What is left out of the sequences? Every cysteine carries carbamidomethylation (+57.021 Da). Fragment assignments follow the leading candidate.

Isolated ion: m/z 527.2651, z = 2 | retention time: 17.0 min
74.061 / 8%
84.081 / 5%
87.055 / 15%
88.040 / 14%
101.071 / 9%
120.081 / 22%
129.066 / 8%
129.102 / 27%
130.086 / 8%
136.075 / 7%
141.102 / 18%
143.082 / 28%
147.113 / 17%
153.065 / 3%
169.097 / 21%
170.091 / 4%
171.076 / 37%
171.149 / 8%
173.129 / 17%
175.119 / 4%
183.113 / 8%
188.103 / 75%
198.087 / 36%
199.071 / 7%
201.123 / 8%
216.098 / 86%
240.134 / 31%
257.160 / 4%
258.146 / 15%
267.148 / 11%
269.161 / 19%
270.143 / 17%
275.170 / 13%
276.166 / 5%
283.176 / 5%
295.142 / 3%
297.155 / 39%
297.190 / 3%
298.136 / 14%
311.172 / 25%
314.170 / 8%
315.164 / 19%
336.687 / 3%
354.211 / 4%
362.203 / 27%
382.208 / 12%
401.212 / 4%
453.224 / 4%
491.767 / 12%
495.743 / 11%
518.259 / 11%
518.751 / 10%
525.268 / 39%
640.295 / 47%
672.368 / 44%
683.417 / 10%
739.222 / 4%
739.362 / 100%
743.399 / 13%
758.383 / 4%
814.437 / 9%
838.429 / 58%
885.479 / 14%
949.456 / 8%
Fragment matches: 74.061: Imm-T, 84.081: Imm-K-NH3, 87.055: a1, 88.040: Imm-D, 101.071: Imm-Q, 129.102: y1-H2O, 130.086: y1-NH3, 136.075: Imm-Y, 147.113: y1, 173.129: int(TV-CO), 183.113: int(TV-H2O), 188.103: a2, 198.087: b2-H2O, 199.071: b2-NH3, 201.123: int(TV), 216.098: b2, 257.160: y2-H2O, 258.146: y2-NH3, 275.170: y2, 297.155: b3-H2O, 298.136: b3-NH3, 314.170: int(VVD), 315.164: b3, 362.203: y3, 518.259: precursor-H2O(2+), 518.751: precursor-NH3(2+), 525.268: y4, 640.295: y5, 739.362: y6, 838.429: y7
Plausible peptides:
1. NTVVDYSQK (prob. 0.99)
Explained intensity: 64%
Protein: 14-3-3 protein zeta (PSYICH_LOCUS4650, A0A9P0G881)
Protein positions: 142-150
Organism: Psylliodes chrysocephalus
Measured neutral mass: 1052.516 Da
Order taken from the database: N1-T2

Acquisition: The sample derives from Psylliodes chrysocephalus. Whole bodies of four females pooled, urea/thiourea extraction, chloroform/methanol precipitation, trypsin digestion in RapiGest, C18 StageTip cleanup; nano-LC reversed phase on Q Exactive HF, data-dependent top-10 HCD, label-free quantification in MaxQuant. Experimental condition: material: whole body, adult females (pool of 4). Peptides were produced with trypsin as the protease. Frag. method: HCD.